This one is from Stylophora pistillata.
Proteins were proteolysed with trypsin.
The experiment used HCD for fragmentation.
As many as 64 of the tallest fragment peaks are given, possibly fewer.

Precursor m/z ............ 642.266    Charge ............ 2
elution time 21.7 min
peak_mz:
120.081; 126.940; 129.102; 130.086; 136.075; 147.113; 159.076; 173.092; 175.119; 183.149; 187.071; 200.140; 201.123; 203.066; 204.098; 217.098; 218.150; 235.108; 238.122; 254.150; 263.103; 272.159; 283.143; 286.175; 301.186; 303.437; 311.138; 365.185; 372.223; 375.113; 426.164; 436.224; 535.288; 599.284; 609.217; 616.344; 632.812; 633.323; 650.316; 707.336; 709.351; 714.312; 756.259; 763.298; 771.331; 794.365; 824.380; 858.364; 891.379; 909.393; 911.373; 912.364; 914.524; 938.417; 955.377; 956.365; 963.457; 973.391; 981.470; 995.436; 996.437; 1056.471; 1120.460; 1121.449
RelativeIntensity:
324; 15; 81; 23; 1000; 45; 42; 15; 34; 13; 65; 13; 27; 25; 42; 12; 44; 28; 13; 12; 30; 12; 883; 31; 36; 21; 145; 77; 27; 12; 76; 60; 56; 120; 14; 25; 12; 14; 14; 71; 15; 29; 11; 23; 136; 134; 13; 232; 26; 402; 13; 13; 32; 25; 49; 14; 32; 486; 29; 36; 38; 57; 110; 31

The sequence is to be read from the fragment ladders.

Taking the precursor at m/z 642.266 with its charge of 2+, we get a neutral mass of 1282.517 Da.

y ions read from the C-terminal end; the starting point is water plus a proton (19.018):
y1 147.113: +128.095 = K
y2 218.150: +71.037 = A
y3 365.185: +147.035 = M(+15.99)
y4 436.224: +71.039 = A
y5 599.284: +163.060 = Y
y6 714.312: +115.028 = D
y7 771.331: +57.019 = G
y8 858.364: +87.033 = S
y9 973.391: +115.027 = D
y10 1120.460: +147.069 = F
From: last y ion; to: whole peptide (MH+); difference: 163.06 = Y

b ladder, starting at 1.007 for a proton, read from the N-terminus:
b2 311.138: +310.131 = a mass that would fit F + Y
b3 426.164: +115.026 = D

The spectrum matches YFDSGDYAM[+15.9949]AK, whose calculated mass is 1282.518 Da.

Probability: 0.99
Peak assignments: {"immonium F": 120.08, "y1-H2O": 129.10, "y1-NH3": 130.09, "immonium Y": 136.08, "y1": 147.11, "y2-H2O": 200.14, "y2-NH3": 201.12, "int DS": 203.07, "y2": 218.15, "int YA": 235.11, "int FD": 263.10, "a2": 283.14, "y3-CH4SO": 301.19, "b2": 311.14, "y3": 365.19, "y4-CH4SO": 372.22, "int DSGD": 375.11, "b3": 426.16, "y4": 436.22, "y5-CH4SO": 535.29, "y5": 599.28, "y6-CH4SO": 650.32, "y7-CH4SO": 707.34, "y6": 714.31, "y7": 771.33, "y8-CH4SO": 794.37, "y8": 858.36, "y9-CH4SO": 909.39, "y9-H2O": 955.38, "y9-NH3": 956.37, "y9": 973.39, "y10": 1120.46}